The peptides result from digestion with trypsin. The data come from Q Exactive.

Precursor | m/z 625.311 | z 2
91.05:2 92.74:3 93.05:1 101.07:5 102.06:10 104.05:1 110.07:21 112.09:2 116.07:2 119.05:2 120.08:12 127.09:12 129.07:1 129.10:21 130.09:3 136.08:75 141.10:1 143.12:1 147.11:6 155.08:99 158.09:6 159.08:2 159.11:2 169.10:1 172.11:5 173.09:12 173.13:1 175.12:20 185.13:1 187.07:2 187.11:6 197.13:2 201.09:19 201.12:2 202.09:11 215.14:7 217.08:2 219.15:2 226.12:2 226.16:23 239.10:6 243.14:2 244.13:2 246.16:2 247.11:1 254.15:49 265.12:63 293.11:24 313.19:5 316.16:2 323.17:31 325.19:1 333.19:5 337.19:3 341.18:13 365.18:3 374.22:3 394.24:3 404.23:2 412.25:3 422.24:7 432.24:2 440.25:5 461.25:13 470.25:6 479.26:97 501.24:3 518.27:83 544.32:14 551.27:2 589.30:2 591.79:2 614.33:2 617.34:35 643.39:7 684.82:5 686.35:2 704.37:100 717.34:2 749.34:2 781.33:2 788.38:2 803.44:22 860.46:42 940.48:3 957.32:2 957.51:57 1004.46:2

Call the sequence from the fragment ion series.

The precursor at m/z 625.311, charge 2+, has a neutral mass of 1248.607 Da.

In the y series, reading runs from the C-terminus and begins at water plus a proton (19.018):
y1 175.12: +156.10 = R
y3 333.19: +158.07 = a mass that would fit A + S, or G + T
y4 404.23: +71.04 = A
y5 461.25: +57.02 = G
y6 518.27: +57.02 = G
y7 617.34: +99.07 = V
y8 704.37: +87.03 = S
y9 803.44: +99.07 = V
y10 860.46: +57.02 = G
y11 957.51: +97.05 = P
MH+ exceeds the last y ion by 292.10, corresponding to a mass that would fit E + Y

So far the sequence reads <gap 292.10>PGVSVGGA<gap 158.07>R, with masses in place of the unread parts.

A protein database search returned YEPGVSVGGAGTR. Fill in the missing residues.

292.10 = YE (calculated 292.106)
158.07 = GT (calculated 158.069)
Whole peptide: calculated 1248.610 Da, measured 1248.607.

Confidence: 0.99
Interpreted peaks: 704.37: y8; 155.08: internal PG; 479.26: y11^2+; 518.27: y6; 136.08: Imm-Y; 265.12: a2; 957.51: y11; 254.15: internal PGV; 860.46: y10; 617.34: y7; 293.11: b2; 803.44: y9; 175.12: y1; 341.18: internal PGVS; 461.25: y5; 127.09: internal PG-28; 102.06: Imm-E; 470.25: y11-18^2+; 187.11: internal VS; 158.09: y1-17; 101.07: internal GA-28; 333.19: y3; 440.25: internal PGVSV; 501.24: y6-17; 940.48: y11-17; 686.35: y8-18; 244.13: internal GVS; 404.23: y4; 159.11: internal VS-28; 316.16: y3-17; 112.09: Imm-R-17; 226.12: internal GVS-18; 159.08: internal GT; 129.07: internal GA; 169.10: internal VS-18